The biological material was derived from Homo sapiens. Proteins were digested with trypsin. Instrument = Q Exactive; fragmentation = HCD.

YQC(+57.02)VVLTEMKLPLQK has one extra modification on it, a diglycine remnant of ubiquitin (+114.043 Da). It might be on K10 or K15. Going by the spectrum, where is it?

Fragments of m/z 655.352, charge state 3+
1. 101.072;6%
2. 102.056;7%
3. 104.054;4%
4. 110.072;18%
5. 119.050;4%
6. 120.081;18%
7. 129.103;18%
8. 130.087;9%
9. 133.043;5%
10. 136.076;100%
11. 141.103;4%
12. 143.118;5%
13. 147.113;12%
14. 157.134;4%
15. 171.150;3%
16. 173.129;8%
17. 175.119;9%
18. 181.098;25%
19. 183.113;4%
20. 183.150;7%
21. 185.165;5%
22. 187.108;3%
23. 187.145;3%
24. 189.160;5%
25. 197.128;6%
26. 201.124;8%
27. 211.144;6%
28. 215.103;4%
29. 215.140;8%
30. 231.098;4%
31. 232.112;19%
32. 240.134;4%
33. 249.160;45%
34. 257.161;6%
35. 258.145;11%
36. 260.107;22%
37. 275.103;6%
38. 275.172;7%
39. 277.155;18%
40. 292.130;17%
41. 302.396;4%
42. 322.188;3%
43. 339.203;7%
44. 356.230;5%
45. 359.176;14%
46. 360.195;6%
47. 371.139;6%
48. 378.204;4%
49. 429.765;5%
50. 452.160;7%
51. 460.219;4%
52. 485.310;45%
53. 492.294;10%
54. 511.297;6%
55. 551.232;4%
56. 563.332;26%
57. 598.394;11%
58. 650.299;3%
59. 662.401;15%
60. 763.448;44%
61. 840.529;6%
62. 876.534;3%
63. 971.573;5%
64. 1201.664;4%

The site that agrees with y1 at 147.113, y4 at 485.310 and y5 at 598.394 is K10 and not K15. The position is K10, as in YQC(+57.02)VVLTEMK(+114.04)LPLQK.

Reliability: 0.99
Fragment matches:
136.076 → Y immonium
485.310 → y4
129.103 → y1-18
292.130 → b2
359.176 → int. C(+57.02)VV
147.113 → y1
258.145 → y2-17
598.394 → y5
130.087 → y1-17
339.203 → int. PLQ
102.056 → E immonium
275.172 → y2
452.160 → b3
275.103 → b2-17
101.072 → Q immonium
257.161 → y2-18
840.529 → y6
133.043 → C(cam) immonium
971.573 → y7
104.054 → M immonium
551.232 → b4
1201.664 → y9
650.299 → b5